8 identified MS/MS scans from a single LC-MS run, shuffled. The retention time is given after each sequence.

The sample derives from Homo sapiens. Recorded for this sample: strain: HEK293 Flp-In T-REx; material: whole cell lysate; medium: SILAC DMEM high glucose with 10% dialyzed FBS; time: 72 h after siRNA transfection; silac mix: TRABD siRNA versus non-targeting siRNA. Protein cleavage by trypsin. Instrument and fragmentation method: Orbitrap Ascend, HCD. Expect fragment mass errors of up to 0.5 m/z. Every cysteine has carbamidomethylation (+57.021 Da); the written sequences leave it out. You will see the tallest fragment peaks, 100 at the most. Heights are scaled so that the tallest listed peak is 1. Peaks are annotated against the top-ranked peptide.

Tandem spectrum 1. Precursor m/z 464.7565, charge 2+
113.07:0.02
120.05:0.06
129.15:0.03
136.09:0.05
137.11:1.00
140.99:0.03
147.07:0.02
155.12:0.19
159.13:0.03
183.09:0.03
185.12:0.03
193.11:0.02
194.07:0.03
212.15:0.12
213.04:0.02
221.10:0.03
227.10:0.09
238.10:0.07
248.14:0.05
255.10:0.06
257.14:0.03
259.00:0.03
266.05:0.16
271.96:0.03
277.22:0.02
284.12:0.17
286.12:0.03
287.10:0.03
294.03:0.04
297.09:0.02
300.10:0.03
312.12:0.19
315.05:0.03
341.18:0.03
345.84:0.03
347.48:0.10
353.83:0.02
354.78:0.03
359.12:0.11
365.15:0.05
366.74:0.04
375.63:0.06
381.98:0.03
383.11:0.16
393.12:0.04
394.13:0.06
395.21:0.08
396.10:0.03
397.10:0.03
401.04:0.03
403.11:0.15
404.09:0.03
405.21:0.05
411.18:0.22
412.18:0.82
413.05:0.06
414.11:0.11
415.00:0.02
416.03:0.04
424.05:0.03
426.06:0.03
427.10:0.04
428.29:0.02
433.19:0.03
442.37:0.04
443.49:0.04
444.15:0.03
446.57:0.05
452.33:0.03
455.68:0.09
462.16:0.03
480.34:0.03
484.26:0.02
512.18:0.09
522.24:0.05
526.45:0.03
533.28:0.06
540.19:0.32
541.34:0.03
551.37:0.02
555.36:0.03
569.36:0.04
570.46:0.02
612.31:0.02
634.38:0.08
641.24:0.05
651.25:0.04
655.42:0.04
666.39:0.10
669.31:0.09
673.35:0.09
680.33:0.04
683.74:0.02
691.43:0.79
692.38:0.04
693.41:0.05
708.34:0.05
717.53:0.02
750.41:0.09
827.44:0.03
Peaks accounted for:
immonium F	120.05
y1-H2O+	137.11
y1+	155.12
y2+	212.15
b2-NH3+	221.10
b2+	238.10
b3-H2O+	277.22
y3+	359.12
y8++	414.11
p-H2O++	455.68
y5+	533.28
y6+	634.38
y7-H2O+	673.35
y7+	691.43
y7+ isotope	692.38
y8+	827.44
Assignment: TK[Label:13C(6)15N(2)]GTSSFGK[Label:13C(6)15N(2)] (secure, 99%)
RT (min): 11.5

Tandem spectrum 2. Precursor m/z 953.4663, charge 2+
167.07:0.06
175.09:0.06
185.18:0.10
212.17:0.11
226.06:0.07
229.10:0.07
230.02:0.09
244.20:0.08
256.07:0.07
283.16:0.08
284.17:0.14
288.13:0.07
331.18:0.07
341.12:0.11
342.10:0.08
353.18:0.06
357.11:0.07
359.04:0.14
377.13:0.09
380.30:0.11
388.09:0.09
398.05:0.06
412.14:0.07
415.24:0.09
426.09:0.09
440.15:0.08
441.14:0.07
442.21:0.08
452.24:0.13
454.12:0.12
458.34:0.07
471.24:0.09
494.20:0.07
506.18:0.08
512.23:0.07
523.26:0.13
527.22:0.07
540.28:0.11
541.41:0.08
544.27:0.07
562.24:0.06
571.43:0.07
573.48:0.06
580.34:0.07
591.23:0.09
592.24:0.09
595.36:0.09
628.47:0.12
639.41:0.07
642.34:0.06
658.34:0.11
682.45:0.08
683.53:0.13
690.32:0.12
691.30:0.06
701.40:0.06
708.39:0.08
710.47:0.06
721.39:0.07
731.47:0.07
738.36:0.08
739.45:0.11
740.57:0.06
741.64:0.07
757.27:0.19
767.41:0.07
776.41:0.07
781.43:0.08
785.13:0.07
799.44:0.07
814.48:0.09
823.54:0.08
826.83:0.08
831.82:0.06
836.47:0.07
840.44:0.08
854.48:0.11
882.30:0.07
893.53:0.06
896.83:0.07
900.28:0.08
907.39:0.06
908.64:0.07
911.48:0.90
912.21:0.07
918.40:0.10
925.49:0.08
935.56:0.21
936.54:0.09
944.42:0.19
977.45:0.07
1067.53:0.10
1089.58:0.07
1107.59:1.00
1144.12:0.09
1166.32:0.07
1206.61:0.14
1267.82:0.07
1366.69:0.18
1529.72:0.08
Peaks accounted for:
b2-H2O+	212.17
b2+	230.02
b3-H2O+	359.04
b3+	377.13
y3+	440.15
a4+	512.23
b4-NH3+	523.26
b4+	540.28
y5+	628.47
y6-H2O+	739.45
y6-H2O+ isotope	740.57
y6+	757.27
b6-H2O+	781.43
b6+	799.44
y7+	814.48
y8-H2O+	893.53
y8+	911.48
p-H2O++	944.42
b8-H2O+	977.45
y10-H2O+	1089.58
y10+	1107.59
y11+	1206.61
y12+	1366.69
y13+	1529.72
Assignment: QTFYCVPVPGESTWVK[Label:13C(6)15N(2)] (secure, 98%)
RT (min): 62.8

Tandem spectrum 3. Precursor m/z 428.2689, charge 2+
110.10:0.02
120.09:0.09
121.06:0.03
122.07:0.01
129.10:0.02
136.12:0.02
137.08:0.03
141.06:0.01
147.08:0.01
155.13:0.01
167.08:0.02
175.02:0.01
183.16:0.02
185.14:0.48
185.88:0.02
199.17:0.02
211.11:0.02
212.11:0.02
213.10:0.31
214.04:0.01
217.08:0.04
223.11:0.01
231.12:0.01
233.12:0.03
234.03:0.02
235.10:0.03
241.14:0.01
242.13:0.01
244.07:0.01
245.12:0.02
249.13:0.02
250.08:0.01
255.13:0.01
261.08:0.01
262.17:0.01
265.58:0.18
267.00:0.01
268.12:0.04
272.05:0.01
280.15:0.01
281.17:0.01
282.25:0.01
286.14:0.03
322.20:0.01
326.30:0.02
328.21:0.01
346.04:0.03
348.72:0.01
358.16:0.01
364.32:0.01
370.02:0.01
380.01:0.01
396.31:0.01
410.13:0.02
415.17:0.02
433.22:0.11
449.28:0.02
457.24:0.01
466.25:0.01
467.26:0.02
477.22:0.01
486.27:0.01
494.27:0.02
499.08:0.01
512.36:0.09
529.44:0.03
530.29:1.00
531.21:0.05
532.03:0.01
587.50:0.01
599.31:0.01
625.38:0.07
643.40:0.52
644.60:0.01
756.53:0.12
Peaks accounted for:
immonium F	120.09
y1-H2O+	167.08
y1+ or a2+	185.14
b2+	213.10
y4++	265.58
y2-H2O+	268.12
y2+	286.14
y3+	433.22
y4-H2O+	512.36
y4+	530.29
y4+ isotope	531.21
y5-H2O+	625.38
y5+	643.40
y5+ isotope	644.60
y6+	756.53
Assignment: VLLPFTR[Label:13C(6)15N(4)] (secure, 99%)
RT (min): 51.9

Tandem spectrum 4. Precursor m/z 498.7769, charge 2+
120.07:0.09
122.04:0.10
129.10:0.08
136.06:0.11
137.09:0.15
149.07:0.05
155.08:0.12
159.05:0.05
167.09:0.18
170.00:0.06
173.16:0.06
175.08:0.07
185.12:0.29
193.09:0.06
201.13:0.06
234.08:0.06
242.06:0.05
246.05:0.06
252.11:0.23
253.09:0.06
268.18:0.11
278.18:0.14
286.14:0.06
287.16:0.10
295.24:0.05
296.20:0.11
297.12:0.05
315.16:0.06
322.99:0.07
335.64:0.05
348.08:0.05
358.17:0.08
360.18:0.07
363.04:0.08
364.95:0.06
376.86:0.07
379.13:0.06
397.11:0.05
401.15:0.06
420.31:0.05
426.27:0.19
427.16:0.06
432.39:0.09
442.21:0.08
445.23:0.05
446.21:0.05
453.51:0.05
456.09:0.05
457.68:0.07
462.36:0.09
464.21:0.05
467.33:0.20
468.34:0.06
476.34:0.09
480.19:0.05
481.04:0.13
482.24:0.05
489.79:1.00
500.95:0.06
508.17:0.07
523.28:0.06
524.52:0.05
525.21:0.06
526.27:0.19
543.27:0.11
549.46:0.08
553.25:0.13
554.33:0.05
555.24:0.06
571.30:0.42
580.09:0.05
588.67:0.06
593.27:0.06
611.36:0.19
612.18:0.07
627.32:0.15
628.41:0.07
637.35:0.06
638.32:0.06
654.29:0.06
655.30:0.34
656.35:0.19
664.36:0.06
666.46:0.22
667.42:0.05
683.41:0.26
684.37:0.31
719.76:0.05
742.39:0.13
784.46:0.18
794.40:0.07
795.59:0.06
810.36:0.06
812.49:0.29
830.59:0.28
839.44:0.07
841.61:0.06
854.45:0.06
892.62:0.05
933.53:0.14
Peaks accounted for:
immonium F	120.07
y1-H2O+	167.09
y1+	185.12
y4++	278.18
b2-H2O+ or y2-NH3+	296.20
y3+	426.27
y3+ isotope	427.16
b3+	442.21
p-H2O++	489.79
a4+	543.27
b4-H2O+	553.25
y4+	555.24
b4+	571.30
y5+	683.41
b5+	684.37
a6+	784.46
b6-H2O+	794.40
b6+	812.49
y6+	830.59
Assignment: R[Label:13C(6)15N(4)]FQELQR[Label:13C(6)15N(4)] (secure, 99%)
RT (min): 19.4

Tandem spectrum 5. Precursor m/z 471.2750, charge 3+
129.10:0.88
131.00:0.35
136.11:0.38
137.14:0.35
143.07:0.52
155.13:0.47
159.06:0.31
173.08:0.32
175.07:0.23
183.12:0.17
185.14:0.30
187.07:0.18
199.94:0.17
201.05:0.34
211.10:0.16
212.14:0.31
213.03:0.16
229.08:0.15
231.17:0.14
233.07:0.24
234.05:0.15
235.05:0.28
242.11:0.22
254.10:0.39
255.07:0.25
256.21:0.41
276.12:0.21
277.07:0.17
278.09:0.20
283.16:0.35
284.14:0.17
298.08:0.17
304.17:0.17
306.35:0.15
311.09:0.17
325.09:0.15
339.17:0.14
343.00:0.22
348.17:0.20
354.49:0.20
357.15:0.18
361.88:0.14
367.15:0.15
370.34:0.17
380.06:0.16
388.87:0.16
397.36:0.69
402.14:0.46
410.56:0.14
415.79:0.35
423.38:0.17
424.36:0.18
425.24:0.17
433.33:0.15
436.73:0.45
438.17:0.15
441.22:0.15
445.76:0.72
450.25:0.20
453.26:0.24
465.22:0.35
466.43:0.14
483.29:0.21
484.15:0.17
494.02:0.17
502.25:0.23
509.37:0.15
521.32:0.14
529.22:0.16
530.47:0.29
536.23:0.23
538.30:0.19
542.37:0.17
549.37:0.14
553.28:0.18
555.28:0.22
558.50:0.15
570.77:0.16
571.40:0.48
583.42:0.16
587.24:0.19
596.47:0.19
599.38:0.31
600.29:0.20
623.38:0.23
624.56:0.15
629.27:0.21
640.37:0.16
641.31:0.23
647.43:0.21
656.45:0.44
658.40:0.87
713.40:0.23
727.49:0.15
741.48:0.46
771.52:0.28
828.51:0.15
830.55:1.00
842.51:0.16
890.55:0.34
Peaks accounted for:
a2+	131.00
y1+	155.13
b2+	159.06
y2+	256.21
y3+	370.34
y7++	415.79
y4+ or b6+	483.29
y9++	494.02
y10++	542.37
y5+	596.47
y7+	830.55
Assignment: SALGPGVPHIINTK[Label:13C(6)15N(2)] (secure, 99%)
RT (min): 46.9

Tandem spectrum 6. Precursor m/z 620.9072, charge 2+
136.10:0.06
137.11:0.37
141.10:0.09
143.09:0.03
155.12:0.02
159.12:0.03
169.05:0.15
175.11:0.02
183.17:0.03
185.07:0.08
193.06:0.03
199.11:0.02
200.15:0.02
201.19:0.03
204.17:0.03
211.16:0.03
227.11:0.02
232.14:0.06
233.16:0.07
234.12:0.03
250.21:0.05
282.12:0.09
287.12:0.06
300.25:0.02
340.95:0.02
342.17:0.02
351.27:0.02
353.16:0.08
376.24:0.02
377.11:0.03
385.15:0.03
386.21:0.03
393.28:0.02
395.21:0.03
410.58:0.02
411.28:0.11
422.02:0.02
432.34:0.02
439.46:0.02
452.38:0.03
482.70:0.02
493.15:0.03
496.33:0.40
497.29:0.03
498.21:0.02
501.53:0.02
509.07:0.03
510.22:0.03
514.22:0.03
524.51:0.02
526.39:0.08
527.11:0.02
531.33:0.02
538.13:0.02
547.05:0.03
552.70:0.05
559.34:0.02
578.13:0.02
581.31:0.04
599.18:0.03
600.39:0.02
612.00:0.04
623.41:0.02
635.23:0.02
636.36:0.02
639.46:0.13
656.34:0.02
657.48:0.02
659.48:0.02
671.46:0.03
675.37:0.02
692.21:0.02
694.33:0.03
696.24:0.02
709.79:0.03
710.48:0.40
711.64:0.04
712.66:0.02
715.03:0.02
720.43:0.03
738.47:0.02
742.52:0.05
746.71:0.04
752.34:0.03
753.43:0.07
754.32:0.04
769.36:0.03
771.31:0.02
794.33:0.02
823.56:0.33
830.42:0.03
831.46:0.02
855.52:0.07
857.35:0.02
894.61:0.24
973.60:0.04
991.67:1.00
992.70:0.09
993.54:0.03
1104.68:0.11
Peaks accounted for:
y1+	185.07
b2-H2O+	232.14
b2-NH3+	233.16
b2+	250.21
y3-H2O+	393.28
y3+	411.28
y9++	496.33
y4+	526.39
b5+	531.33
y5+	639.46
y6+	710.48
y6+ isotope	711.64
y7+	823.56
y8+	894.61
y9-H2O+	973.60
y9+	991.67
y9+ isotope	992.70
y10+	1104.68
Assignment: K[Label:13C(6)15N(2)]LPAIALDLLR[Label:13C(6)15N(4)] (secure, 99%)
RT (min): 65.7

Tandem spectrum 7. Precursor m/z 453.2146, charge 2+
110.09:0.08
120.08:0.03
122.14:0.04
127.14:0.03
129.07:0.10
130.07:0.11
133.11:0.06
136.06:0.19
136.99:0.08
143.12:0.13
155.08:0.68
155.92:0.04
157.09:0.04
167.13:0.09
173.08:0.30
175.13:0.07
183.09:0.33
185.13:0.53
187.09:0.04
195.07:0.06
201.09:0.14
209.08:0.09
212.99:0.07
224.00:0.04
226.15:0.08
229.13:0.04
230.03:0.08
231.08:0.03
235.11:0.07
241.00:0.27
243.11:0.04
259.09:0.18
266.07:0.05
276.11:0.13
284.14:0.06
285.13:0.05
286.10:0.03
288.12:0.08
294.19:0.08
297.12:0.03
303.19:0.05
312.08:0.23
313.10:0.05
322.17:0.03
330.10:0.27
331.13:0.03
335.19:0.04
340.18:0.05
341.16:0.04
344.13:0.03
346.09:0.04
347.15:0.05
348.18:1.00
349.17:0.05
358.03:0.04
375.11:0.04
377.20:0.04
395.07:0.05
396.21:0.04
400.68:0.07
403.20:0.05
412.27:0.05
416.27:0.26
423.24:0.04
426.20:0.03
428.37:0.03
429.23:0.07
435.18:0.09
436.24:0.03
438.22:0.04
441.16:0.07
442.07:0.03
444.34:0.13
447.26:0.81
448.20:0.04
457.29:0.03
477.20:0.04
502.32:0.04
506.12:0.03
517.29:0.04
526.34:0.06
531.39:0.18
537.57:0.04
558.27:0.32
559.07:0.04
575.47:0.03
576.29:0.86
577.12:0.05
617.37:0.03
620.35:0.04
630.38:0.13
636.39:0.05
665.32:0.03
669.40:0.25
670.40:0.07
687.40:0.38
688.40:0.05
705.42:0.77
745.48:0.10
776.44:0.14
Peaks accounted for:
immonium Y	136.06
y1-H2O+	167.13
a2+	173.08
b2-H2O+	183.09
y1+	185.13
b2+	201.09
b3-H2O+	312.08
b3+	330.10
y2+	348.18
y3-H2O+	429.23
b4-H2O+	441.16
p-H2O++	444.34
y3+	447.26
y3+ isotope	448.20
b5+	558.27
y4+	576.29
y4+ isotope	577.12
y5+	705.42
y6+	776.44
Assignment: EAEEVYR[Label:13C(6)15N(4)] (secure, 99%)
RT (min): 16.3

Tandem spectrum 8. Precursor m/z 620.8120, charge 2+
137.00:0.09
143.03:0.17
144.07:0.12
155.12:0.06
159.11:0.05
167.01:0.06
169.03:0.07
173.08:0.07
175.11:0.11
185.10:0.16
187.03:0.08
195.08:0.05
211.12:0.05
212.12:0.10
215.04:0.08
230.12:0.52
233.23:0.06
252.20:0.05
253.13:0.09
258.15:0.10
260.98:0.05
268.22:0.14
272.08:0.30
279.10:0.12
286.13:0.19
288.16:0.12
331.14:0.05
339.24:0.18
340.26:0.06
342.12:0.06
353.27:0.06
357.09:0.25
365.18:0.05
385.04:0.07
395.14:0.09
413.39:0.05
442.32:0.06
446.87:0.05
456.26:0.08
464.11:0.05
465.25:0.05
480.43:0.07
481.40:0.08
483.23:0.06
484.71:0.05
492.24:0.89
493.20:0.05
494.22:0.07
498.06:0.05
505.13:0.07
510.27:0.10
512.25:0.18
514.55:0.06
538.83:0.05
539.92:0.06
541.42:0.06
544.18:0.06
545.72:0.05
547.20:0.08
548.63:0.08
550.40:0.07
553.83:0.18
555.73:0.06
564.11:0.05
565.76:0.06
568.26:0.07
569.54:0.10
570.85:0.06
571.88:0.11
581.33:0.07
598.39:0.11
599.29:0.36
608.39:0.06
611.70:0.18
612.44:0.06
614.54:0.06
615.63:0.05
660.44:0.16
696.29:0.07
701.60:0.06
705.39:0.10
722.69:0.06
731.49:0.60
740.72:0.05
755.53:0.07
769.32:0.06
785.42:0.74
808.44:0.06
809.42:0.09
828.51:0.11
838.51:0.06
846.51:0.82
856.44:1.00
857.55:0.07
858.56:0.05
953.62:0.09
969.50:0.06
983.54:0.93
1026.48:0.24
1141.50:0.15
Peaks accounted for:
immonium W	159.11
y1+	185.10
a2+	187.03
b2+	215.04
y2-H2O+	268.22
b3+	272.08
y2+	286.13
a4+	357.09
b5+	456.26
y4-H2O+	494.22
y4+	512.25
y5-H2O+	581.33
y5+	599.29
p-H2O++	611.70
y6+	785.42
b8-H2O+	808.44
y7+	856.44
y7+ isotope	857.55
y8+	969.50
y9+	1026.48
y10+	1141.50
Assignment: VDGIAWSPETR[Label:13C(6)15N(4)] (secure, 99%)
RT (min): 43.6